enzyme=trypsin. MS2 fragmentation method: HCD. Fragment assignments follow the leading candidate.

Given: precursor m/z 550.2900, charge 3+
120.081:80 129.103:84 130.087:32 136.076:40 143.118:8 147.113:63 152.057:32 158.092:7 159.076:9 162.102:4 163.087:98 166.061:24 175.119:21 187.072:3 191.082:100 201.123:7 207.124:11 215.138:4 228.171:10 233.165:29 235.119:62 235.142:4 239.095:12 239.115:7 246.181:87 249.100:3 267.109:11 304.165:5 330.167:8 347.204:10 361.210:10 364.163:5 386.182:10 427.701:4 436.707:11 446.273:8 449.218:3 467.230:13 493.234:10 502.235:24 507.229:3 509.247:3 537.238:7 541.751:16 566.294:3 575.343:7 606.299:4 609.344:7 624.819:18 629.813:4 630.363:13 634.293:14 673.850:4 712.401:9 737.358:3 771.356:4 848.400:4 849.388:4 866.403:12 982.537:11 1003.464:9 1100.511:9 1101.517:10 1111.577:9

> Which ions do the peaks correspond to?
- 120.081: Imm-F
- 129.103: y1-H2O
- 130.087: y1-NH3
- 147.113: y1
- 163.087: a1
- 191.082: b1
- 207.124: internal PH-CO
- 215.138: internal TI
- 228.171: y2-H2O
- 235.119: internal PH
- 239.115: internal HT
- 246.181: y2
- 249.100: internal HE-H2O
- 267.109: internal HE
- 304.165: b2
- 330.167: internal TID
- 361.210: y3
- 364.163: internal PHE
- 575.343: y5
- 624.819: y11²⁺
- 634.293: internal PHENGV
- 712.401: y6
- 982.537: y9
- 1111.577: y10

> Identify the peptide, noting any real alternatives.
(carb)-FIPHENGVHTIDVK 0.90

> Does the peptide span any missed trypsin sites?
Missed sites: 0.